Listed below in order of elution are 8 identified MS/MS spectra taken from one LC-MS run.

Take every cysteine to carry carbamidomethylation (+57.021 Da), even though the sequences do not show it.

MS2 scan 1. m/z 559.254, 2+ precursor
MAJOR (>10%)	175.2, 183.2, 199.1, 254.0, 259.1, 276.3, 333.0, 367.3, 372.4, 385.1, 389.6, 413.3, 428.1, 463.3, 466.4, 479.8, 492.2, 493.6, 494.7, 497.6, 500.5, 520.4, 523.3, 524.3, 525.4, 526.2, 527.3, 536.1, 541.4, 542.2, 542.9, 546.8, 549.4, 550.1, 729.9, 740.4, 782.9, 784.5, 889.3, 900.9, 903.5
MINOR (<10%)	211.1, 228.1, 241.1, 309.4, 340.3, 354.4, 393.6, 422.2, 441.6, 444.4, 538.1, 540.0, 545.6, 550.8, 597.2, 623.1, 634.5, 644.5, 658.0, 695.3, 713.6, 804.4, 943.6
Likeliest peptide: GEFSM[+15.9949]EFVR
Chance of being right: 90%
Molecular formula: C49H72N12O16S; Intensity explained: 12%
Peak assignments: {"175.2": "y1+", "784.5": "y6+", "466.4": "y7++", "943.6": "b8+", "340.3": "y5-H2O++"}

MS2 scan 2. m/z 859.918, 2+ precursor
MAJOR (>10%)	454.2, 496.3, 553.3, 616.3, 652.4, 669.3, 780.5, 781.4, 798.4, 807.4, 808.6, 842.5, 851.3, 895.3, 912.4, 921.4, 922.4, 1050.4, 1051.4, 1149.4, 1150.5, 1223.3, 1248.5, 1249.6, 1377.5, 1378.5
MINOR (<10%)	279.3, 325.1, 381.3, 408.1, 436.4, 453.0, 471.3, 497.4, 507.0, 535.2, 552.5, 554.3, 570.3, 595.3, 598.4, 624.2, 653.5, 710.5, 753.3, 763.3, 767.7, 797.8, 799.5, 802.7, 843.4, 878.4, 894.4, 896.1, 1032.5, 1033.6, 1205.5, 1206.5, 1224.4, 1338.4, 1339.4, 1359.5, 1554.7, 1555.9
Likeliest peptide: ANGVEVVENPDVDSFK
Chance of being right: 99%
Molecular formula: C74H115N19O28; Intensity explained: 88%; From protein: 2,3-diketo-L-gulonate-binding periplasmic protein YiaO (yiaO_2, A0A136WDZ7)
Peak assignments: {"381.3": "y3+", "496.3": "y4+", "595.3": "y5+", "710.5": "y6+", "807.4": "y7+", "921.4": "y8+", "1050.4": "y9+", "1149.4": "y10+", "1248.5": "y11+", "1377.5": "y12+", "471.3": "b5+", "570.3": "b6+", "669.3": "b7+", "798.4": "b8+", "912.4": "b9+", "1223.3": "b12+", "1338.4": "b13+", "1032.5": "y9-H2O+", "1359.5": "y12-H2O+", "325.1": "b4-NH3+", "453.0": "b5-H2O+", "454.2": "b5-NH3+", "553.3": "b6-NH3+", "652.4": "b7-NH3+", "780.5": "b8-H2O+", "781.4": "b8-NH3+", "894.4": "b9-H2O+", "895.3": "b9-NH3+", "1205.5": "b12-H2O+", "1206.5": "b12-NH3+", "1554.7": "b15-H2O+", "497.4": "y4+ 13C", "554.3": "b6-NH3+ 13C", "653.5": "b7-NH3+ 13C", "799.5": "b8+ 13C", "808.6": "y7+ 13C", "922.4": "y8+ 13C", "1033.6": "y9-H2O+ 13C", "1051.4": "y9+ 13C", "1150.5": "y10+ 13C", "1224.4": "b12+ 13C", "1249.6": "y11+ 13C", "1339.4": "b13+ 13C", "1378.5": "y12+ 13C", "1555.9": "b15-H2O+ 13C"}

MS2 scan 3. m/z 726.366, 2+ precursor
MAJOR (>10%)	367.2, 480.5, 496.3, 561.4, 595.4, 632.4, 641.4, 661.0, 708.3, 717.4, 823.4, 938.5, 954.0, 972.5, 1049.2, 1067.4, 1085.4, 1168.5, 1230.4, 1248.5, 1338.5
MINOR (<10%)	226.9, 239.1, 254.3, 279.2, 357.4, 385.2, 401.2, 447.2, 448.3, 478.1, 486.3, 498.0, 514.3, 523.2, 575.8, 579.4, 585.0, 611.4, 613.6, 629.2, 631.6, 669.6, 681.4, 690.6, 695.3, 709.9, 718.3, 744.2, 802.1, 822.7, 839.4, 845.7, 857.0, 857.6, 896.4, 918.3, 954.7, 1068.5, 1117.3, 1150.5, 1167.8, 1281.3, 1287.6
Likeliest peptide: LGLTEDDLDLYGK
Chance of being right: 99%
Molecular formula: C64H102N14O24; Intensity explained: 79%
Peak assignments: {"367.2": "y3+", "480.5": "y4+", "595.4": "y5+", "708.3": "y6+", "823.4": "y7+", "938.5": "y8+", "1067.4": "y9+", "1168.5": "y10+", "585.0": "y10++", "641.4": "y11++", "1338.5": "y12+", "385.2": "b4+", "514.3": "b5+", "629.2": "b6+", "744.2": "b7+", "857.6": "b8+", "972.5": "b9+", "1085.4": "b10+", "1248.5": "b11+", "1150.5": "y10-H2O+", "632.4": "y11-H2O++", "661.0": "y12-H2O++", "496.3": "b5-H2O+", "611.4": "b6-H2O+", "839.4": "b8-H2O+", "1287.6": "b12-H2O+", "357.4": "a4+", "486.3": "a5+", "717.4": "precursor-H2O++", "1068.5": "y9+ 13C"}

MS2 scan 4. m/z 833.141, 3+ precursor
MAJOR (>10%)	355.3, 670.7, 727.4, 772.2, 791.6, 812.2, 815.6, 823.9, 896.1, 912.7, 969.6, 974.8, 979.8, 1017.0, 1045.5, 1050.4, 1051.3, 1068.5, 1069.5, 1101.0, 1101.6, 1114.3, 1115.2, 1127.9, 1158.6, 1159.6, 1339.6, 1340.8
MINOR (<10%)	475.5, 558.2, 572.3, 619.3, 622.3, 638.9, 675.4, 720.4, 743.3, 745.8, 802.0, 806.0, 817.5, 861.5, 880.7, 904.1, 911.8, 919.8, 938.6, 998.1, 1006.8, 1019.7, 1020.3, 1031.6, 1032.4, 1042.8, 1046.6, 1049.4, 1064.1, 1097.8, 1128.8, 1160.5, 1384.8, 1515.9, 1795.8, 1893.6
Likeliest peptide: SPIVYDKIELPKPIISM[+15.9949]AIEPK
Chance of being right: 99%
Molecular formula: C116H193N25O33S; Intensity explained: 39%
Peak assignments: {"1114.3": "y10+", "622.3": "y11++", "1339.6": "y12+", "670.7": "y12++", "727.4": "y13++", "791.6": "y14++", "911.8": "y16++", "969.6": "y17++", "1051.3": "y18++", "1101.0": "y19++", "675.4": "b6+", "1045.5": "b9+", "1158.6": "b10+", "1006.8": "b18++", "1127.9": "b20++", "355.3": "y3-H2O+", "619.3": "b11-H2O++", "1046.6": "b9+ 13C", "1159.6": "b10+ 13C"}

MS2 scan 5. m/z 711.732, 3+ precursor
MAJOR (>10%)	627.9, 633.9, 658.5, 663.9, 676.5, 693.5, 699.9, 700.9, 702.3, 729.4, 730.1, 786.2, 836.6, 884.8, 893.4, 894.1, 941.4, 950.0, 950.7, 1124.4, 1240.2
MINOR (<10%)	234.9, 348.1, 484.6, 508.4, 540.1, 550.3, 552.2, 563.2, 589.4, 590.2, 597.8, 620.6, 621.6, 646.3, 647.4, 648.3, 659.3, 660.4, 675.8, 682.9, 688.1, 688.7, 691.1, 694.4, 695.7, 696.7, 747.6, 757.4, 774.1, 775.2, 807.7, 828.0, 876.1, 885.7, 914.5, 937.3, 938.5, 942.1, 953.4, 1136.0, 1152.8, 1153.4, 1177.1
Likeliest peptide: AYLNTLGDSVVVVKDDAIIK
Chance of being right: 90%
Molecular formula: C96H161N23O31; Intensity explained: 40%
Peak assignments: {"550.3": "y10++", "729.4": "y14++", "786.2": "y15++", "836.6": "y16++", "893.4": "y17++", "950.0": "y18++", "633.9": "y18+++", "234.9": "b2+", "348.1": "b3+", "563.2": "b5+", "676.5": "b6+", "658.5": "b6-H2O+"}

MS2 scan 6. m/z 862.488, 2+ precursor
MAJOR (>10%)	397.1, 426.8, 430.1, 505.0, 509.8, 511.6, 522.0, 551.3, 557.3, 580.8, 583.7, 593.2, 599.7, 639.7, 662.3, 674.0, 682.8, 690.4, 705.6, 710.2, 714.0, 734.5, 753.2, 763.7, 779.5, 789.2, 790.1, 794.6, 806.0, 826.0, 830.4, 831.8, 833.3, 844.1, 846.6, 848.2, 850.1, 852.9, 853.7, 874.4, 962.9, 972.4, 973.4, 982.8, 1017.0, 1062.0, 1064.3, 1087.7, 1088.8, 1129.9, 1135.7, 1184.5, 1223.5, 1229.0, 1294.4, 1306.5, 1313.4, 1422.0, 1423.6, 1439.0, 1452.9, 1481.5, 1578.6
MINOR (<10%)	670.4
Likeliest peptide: LIAIEPNVPSFLPDAK
Chance of being right: 99%
Molecular formula: C81H130N18O23; Intensity explained: 33%; From protein: Aminotransferase (aspC, A0A136WFX4)
Peak assignments: {"430.1": "y4+", "690.4": "y6+", "874.4": "y8+", "1087.7": "y10+", "1184.5": "y11+", "1313.4": "y12+", "714.0": "y13++", "806.0": "y15++", "850.1": "b8+", "1294.4": "b12+", "522.0": "b5-H2O+", "833.3": "b8-NH3+", "1088.8": "y10+ 13C"}

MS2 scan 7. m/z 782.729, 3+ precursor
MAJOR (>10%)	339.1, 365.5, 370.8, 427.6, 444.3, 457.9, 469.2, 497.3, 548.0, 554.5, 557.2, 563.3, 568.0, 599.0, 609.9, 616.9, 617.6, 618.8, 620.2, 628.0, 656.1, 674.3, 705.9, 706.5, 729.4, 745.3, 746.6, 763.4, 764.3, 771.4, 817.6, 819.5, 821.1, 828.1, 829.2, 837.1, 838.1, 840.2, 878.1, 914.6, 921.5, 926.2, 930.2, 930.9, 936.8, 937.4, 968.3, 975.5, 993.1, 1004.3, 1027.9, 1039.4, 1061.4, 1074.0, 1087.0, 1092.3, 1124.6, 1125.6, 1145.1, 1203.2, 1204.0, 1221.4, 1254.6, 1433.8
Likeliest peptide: AGMEVSVFDGVEPNPSIETVIR
Chance of being right: 99%
Molecular formula: C102H164N26O35S; Intensity explained: 43%; From protein: Iron-containing alcohol dehydrogenase (FXB42_01820, A0A5D0WWM4)
Peak assignments: {"817.6": "y7+", "914.6": "y8+", "457.9": "y8++", "1125.6": "y10+", "563.3": "y10++", "1254.6": "y11+", "628.0": "y11++", "705.9": "y13++", "763.4": "y14++", "837.1": "y15++", "674.3": "b7+", "1092.3": "b11+", "1221.4": "b12+", "1087.0": "b21++", "557.2": "b6-H2O+", "930.2": "y17++ or b18++"}

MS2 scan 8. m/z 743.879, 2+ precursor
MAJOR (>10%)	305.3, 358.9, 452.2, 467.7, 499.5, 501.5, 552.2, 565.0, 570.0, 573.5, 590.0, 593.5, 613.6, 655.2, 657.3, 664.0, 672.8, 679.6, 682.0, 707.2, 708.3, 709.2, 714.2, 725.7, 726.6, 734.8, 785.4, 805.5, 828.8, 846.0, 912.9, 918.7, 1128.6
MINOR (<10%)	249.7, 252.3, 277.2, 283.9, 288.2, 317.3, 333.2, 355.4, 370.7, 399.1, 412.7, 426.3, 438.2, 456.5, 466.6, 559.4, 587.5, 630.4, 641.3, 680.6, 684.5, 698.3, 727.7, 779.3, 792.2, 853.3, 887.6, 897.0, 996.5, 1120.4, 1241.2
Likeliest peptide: GDDAPIIDIEAMVK
Chance of being right: 90%
Molecular formula: C64H107N15O23S; Intensity explained: 24%
Peak assignments: {"805.5": "y7+", "918.7": "y8+", "1128.6": "y10+", "565.0": "y10++", "288.2": "b3+", "358.9": "b4+", "559.4": "y5-H2O+", "438.2": "b5-H2O+", "779.3": "b8-H2O+", "734.8": "precursor-H2O++"}

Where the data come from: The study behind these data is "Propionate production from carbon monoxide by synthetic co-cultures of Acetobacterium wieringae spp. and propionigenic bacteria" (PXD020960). Organisms in this study: Acetobacterium wieringae and Anaerotignum neopropionicum DSM 3847. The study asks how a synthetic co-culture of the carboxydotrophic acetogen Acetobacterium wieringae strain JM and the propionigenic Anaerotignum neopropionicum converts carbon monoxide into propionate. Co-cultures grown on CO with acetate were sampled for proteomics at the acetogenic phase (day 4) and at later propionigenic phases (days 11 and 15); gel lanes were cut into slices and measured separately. Sample details: strain: Acetobacterium wieringae strain JM + Anaerotignum neopropionicum DSM 3847; material: cell pellet; treatment: carbon monoxide with 20 mM acetate; medium: basal medium with 1 mM formate, 0.1 g/L yeast extract, 20 mM acetate, CO/N2/CO2 (50:30:20) headspace; time: day 4; extract: SDS lysate, in-gel trypsin digest; fraction: gel slice 2. The digesting enzyme was trypsin. Instrument: LTQ Orbitrap, CID. Expect fragment mass errors of up to 0.5 m/z.